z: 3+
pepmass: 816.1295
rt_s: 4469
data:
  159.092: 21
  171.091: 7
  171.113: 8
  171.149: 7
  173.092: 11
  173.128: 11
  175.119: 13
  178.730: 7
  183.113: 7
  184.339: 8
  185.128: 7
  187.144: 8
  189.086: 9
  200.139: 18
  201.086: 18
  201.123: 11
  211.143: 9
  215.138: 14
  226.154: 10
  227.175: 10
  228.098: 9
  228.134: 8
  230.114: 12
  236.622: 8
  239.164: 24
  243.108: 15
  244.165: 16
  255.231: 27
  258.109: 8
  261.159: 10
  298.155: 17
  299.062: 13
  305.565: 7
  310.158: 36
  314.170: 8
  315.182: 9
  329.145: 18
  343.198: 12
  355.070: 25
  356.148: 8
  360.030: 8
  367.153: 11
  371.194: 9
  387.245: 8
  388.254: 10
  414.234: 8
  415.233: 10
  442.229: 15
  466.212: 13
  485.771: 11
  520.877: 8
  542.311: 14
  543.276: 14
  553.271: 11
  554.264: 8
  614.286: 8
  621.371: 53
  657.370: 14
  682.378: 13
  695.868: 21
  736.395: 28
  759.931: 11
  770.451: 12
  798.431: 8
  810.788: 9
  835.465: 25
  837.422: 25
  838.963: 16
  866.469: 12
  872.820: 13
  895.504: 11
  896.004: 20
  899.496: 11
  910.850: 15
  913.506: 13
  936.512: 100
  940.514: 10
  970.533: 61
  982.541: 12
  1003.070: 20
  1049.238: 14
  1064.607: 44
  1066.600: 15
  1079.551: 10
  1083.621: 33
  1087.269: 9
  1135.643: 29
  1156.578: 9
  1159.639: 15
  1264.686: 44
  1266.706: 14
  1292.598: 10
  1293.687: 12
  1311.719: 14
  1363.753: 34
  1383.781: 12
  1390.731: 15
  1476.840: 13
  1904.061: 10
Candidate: KWQTLIEAIVEAKTVDGYLLR 99%
Monoisotopic mass: 2445.3631 Da; Mass error: +1.4 ppm; Cleavages seen: 15 of 20; Protein: Small ribosomal subunit protein eS1 (RpS3A, P55830); Position in protein: 119-139; Protein's organism: Drosophila melanogaster; Residues whose order the peaks leave open: Q3-L5, G17-L20
Assignments: Imm-W at 159.092 | internal-EA-CO at 173.092 | internal-TV-CO at 173.128 | y1 at 175.119 | internal-TV-H2O at 183.113 | internal-AI at 185.128 | internal-TL-CO at 187.144 | internal-AK at 200.139 | internal-EA at 201.086 | internal-TV at 201.123 | internal-TL at 215.138 | internal-LI at 227.175 | internal-QT at 230.114 | b2-NH3 at 298.155 | internal-IEA at 314.170 | b2 at 315.182 | internal-QTL at 343.198 | b8^2 at 485.771 | b9^2 at 542.311 | y5 at 621.371 | b5 at 657.370 | y12^2 at 682.378 | y6 at 736.395 | b6 at 770.451 | y7 at 835.465 | y15^2 at 838.963 | y16^2 at 895.504 | y16^2 isotope at 896.004 | b7 at 899.496 | b16^2 at 913.506 | y8 at 936.512 | b8 at 970.533 | y9 at 1064.607 | y19^2 at 1066.600 | b9 at 1083.621 | y10 at 1135.643 | y20^2 at 1159.639 | y11 at 1264.686 | b11 at 1311.719 | y12 at 1363.753 | y13 at 1476.840

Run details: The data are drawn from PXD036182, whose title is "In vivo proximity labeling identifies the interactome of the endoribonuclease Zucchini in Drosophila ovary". Sample species: Drosophila melanogaster. Sample conditions: material: ovary; extract: streptavidin-enriched biotinylated peptides. Proteins were cut into peptides with trypsin. The measurements used Orbitrap Eclipse as the mass spectrometer and HCD for fragmentation.